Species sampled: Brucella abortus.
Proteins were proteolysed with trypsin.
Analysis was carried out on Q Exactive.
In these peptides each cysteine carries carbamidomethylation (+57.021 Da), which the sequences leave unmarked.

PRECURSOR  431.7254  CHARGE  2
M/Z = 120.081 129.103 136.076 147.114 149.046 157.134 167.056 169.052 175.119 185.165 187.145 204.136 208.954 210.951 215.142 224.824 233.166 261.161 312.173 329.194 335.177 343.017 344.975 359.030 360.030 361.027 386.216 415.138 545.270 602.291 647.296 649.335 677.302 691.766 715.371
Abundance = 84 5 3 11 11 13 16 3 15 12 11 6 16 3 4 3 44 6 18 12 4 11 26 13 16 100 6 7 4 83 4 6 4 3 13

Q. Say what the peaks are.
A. Imm-F 120.081; y6 602.291; a2 233.166; y1 175.119; y7 715.371; y3 329.194; b2 261.161; y5 545.270

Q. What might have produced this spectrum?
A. FLGDTPGR
Conf.: near certain, 99%

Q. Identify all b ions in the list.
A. b2.